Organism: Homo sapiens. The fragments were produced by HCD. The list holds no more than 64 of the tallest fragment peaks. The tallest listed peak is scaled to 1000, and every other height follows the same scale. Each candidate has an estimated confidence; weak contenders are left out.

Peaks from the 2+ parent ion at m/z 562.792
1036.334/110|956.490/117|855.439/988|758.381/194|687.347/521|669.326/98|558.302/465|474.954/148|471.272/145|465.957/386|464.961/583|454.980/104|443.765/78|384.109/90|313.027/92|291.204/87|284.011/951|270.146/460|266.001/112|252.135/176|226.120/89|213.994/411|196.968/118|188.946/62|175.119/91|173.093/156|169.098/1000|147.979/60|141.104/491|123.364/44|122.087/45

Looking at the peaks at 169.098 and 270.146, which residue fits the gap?
A difference of 101.048 is observed; it matches threonine (T), residue mass 101.048.

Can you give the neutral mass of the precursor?
Computed: 1123.569 Da. Method: (m/z − 1.00728) × 2.

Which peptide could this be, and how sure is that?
{"PATPAESPAQR": "99%"}

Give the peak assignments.
175.119 (y1) | 471.272 (y4) | 558.302 (y5) | 687.347 (y6) | 758.381 (y7) | 855.439 (y8) | 956.490 (y9) | 169.098 (b2) | 270.146 (b3) | 252.135 (b3-H2O) | 141.104 (a2) | 173.093 (int. AT)

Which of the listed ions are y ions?
y1, y4, y5, y6, y7, y8 and y9.

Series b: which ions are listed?
b2 and b3.

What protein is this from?
Sin3 histone deacetylase corepressor complex component SDS3 (SUDS3, Q9H7L9), residues 242 to 252.

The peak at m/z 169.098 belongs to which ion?
m/z 169.098 is labelled b2, which refers to the first 2 residues (PA), charge 1+.